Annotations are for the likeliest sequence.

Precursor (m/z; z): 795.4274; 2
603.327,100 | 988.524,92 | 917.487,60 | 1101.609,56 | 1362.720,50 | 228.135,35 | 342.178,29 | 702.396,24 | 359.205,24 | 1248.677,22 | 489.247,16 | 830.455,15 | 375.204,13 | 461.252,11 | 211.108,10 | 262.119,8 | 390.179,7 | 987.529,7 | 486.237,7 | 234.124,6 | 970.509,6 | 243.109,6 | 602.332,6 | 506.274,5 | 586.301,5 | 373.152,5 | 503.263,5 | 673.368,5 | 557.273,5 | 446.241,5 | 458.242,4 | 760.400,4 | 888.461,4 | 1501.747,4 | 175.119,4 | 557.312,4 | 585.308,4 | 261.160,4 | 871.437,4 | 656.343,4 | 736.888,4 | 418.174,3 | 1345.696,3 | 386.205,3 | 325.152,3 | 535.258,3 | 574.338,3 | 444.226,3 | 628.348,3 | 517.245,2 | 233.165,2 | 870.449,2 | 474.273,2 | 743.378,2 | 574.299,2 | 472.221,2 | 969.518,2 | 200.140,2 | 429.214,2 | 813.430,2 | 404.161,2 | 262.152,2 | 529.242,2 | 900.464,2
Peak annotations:
y1 175.119
a2 200.140
b2-17 211.108
b2 228.135
int. FL-28 233.165
int. NF-28 234.124
int. QN 243.109
int. FL 261.160
int. NF 262.119
y2 262.152
b3-17 325.152
b3 342.178
y3 359.205
int. NFL 375.204
int. ASQV 386.205
int. QNF 390.179
int. PFPS 429.214
int. NFLA 446.241
a4 461.252
b4-17 472.221
b4 489.247
int. QNFL 503.263
y4 506.274
a5 574.338
b5-17 585.308
y5-17 586.301
b5 602.332
y5 603.327
b6-17 656.343
b6 673.368
y6 702.396
y13-18^2 736.888
b7-17 743.378
b7 760.400
y7-17 813.430
y7 830.455
b8-18 870.449
b8-17 871.437
b8 888.461
y8-17 900.464
y8 917.487
b9-18 969.518
b9-17 970.509
b9 987.529
y9 988.524
y10 1101.609
y11 1248.677
y12-17 1345.696
y12 1362.720
Putative IDs: {"VQNFLASQVPFPSR": "almost certain"}
Modified residues: none
Monoisotopic mass: 1588.8362 Da
Mass error: +2.6 ppm
Matched intensity: 93%
Cleavages seen: 12 of 13
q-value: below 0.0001
Order taken from the database: V1-Q2

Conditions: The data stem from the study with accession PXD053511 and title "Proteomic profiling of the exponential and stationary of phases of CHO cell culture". Organism: Cricetulus griseus. Recorded for this sample: strain: CHO-K1GS (non-antibody producing); material: cell pellet; medium: CD FortiCHO with 4 mM L-glutamine; treatment: cycloheximide before harvest; dose: 100 µg/ml for 5 min; time: 96 h (exponential phase). For digestion, trypsin was used. Acquired on Orbitrap Eclipse with HCD.